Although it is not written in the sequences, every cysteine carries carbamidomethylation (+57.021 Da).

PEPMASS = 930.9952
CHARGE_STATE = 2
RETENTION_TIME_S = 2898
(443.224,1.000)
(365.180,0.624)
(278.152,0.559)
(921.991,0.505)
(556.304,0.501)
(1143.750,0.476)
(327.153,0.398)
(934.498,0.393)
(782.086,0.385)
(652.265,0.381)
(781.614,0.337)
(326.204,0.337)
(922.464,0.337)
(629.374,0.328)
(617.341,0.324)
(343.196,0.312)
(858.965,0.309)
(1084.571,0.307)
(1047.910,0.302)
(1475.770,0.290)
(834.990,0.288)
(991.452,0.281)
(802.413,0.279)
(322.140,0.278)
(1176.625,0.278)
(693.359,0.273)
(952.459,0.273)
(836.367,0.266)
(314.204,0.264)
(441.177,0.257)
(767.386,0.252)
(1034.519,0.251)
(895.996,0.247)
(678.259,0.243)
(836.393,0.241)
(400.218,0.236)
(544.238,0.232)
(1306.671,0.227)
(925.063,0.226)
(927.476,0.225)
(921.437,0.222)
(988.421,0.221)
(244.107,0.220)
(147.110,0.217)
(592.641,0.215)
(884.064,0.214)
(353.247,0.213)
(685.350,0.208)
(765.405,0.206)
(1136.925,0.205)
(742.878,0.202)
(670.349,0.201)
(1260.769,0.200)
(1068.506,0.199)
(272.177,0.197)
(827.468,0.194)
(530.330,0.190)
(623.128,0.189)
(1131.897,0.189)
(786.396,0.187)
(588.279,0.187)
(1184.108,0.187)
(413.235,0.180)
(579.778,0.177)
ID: (carb)-TLQGLEIELQSQLSMK 80%; alternatively (carb)-TIQGLEIELQSQLSMK 10%
Mass alone cannot separate the I and L versions.
Precursor neutral mass: 1859.976 Da
Interpreted peaks for the leading candidate: 443.22 = b4, 365.18 = y3, 278.15 = y2, 921.99 = precursor-H2O^2, 556.30 = b5, 934.50 = y8, 922.46 = precursor-NH3^2, 858.97 = y15^2, 1475.77 = y13, 802.41 = y14^2, 1176.63 = y10, 693.36 = y6, 927.48 = b8, 147.11 = y1, 685.35 = b6, 413.24 = GLEI internal

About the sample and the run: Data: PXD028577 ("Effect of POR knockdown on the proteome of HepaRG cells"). Sample species: Homo sapiens. Proteomic effects of CRISPR/Cas9-mediated POR knockdown in the human hepatic cell line HepaRG were studied. Two independent POR knockdown lines were compared with a vector control line using label-free LC-MS/MS, with three biological replicates each. Protease for the digest: trypsin. Instrument | 6550 iFunnel Q-TOF LC/MS.